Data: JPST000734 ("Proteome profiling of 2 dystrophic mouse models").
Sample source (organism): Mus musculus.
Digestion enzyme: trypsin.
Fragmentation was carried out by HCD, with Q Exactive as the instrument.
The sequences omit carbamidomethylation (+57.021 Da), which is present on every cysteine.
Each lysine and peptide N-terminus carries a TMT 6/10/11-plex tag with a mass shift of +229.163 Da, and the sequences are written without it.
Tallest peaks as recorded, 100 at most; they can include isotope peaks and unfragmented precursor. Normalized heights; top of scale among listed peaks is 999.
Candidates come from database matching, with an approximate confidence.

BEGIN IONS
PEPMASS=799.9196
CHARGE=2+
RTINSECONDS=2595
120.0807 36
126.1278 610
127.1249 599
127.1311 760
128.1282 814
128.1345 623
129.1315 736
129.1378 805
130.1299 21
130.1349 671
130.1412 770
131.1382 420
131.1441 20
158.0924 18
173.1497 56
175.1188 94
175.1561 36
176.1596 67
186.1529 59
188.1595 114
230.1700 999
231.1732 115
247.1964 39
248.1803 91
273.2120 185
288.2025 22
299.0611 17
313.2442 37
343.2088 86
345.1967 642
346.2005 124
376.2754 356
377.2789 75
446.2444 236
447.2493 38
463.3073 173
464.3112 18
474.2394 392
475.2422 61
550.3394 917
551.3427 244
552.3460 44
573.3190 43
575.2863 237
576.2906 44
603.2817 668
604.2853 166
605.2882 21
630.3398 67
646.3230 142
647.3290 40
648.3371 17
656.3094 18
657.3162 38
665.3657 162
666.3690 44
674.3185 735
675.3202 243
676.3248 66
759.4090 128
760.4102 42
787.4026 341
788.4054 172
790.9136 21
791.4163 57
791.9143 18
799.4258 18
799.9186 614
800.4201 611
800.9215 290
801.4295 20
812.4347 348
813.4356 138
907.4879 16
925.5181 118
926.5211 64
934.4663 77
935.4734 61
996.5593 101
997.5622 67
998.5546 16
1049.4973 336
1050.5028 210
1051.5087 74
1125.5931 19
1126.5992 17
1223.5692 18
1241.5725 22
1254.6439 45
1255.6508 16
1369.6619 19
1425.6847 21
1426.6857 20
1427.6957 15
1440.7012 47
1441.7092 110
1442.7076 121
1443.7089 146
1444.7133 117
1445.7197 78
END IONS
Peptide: N(deam)EEAIFDSSK
Match confidence: almost certain
PTMs: deamidation on N1; Formula: C64[13C]8H113N13[15N]2O25; Precursor error: +0.3 ppm; Bond coverage: 9 of 9; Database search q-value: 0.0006; From protein: Titin (Ttn, A2ASS6); Neutral mass: 1597.825 Da
Annotated peaks:
230.1700 whole tag
550.3394 y3
128.1282 tag reporter
129.1378 tag reporter
130.1412 tag reporter
127.1311 tag reporter
129.1315 tag reporter
674.3185 b4
130.1349 tag reporter
603.2817 b3
345.1967 b1
128.1345 tag reporter
799.9186 p++
800.4201 p++ iso1
126.1278 tag reporter
127.1249 tag reporter
131.1382 tag reporter
474.2394 b2
376.2754 y1
812.4347 y5
787.4026 b5
1049.4973 b7
800.9215 p++ iso2
551.3427 y3 iso1
675.3202 b4 iso1
575.2863 a3
446.2444 a2
1050.5028 b7 iso1
463.3073 y2
788.4054 b5 iso1
604.2853 b3 iso1
665.3657 y4
646.3230 a4
813.4356 y5 iso1
759.4090 a5
346.2005 b1 iso1
925.5181 y6
231.1732 whole tag iso1
996.5593 y7
934.4663 b6
377.2789 y1 iso1
1051.5087 b7 iso2
997.5622 y7 iso1
676.3248 b4 iso2
926.5211 y6 iso1
475.2422 b2 iso1
935.4734 b6 iso1
1254.6439 y9
576.2906 a3 iso1
552.3460 y3 iso2
666.3690 y4 iso1
760.4102 a5 iso1
647.3290 a4 iso1
447.2493 a2 iso1
120.0807 imm. F
605.2882 b3 iso2
130.1299 tag reporter
790.9136 p-H2O++
131.1441 tag reporter
801.4295 p++ iso3
1125.5931 y8
656.3094 b4-H2O
464.3112 y2 iso1
1223.5692 b9
648.3371 a4 iso2
1126.5992 y8 iso1
1255.6508 y9 iso1